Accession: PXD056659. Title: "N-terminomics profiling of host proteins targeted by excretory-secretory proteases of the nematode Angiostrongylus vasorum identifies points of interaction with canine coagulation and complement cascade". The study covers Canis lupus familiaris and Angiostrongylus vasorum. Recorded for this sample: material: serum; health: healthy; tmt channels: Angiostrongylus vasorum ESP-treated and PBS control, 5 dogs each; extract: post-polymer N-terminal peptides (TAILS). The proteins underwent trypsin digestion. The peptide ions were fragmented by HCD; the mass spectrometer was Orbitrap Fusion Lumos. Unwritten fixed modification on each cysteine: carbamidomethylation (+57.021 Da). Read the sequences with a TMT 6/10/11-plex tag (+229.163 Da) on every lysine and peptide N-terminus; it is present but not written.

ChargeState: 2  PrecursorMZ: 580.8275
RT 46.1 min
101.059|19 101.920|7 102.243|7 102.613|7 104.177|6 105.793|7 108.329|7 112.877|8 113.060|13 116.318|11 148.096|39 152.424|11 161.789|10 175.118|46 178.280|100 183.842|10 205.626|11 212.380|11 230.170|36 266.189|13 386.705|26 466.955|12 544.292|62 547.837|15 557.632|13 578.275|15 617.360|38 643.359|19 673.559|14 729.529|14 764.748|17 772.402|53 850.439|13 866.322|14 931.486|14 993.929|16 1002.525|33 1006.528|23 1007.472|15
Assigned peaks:
175.118 y1 +R
617.360 y5
544.292 b4
643.359 b5 +V
772.402 b6 +E
230.170 tag ion
What it could be:
- AGADVETLR - 0.98
PTMs: only the fixed ones
Formula: C46[13C]4H86N13[15N]O17
Calculated monoisotopic mass: 1159.6400 Da
Mass error: +0.4 ppm
Matched intensity: 32%
Source protein: Sulfhydryl oxidase (QSOX1, A0A8C0PUZ8)
Residues: 137-145
Measured neutral mass: 1159.640 Da
Termini: one end was not made by the enzyme